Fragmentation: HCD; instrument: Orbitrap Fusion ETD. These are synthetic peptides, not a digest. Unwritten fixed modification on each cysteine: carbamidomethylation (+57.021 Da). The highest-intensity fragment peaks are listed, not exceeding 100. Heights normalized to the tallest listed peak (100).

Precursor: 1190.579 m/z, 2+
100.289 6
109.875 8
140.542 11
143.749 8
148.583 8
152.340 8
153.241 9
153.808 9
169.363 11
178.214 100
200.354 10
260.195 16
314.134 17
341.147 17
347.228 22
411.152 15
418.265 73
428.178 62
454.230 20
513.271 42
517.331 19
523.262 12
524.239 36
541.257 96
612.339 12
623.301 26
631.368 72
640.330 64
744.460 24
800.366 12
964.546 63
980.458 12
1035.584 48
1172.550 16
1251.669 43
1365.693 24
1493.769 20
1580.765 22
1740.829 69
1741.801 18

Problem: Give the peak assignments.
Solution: y2 260.195, y3 347.228, y4 418.265, y5 517.331, y6 631.368, y7 744.460, y9 964.546, y10 1035.584, y12 1251.669, y13 1365.693, y14 1493.769, y15 1580.765, y16 1740.829, b3 314.134, b4 428.178, b5 541.257, b6 640.330, b7 800.366, b4-NH3 411.152, b5-H2O 523.262, b5-NH3 524.239, b6-NH3 623.301, a5 513.271, a6 612.339, int PEN 341.147, int PENL 454.230

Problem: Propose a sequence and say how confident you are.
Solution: SPENLVCSQNSEAGYINVASLK, 99%

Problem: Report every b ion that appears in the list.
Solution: b3, b4, b5, b6 and b7.

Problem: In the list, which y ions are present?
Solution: y2, y3, y4, y5, y6, y7, y9, y10, y12, y13, y14, y15 and y16.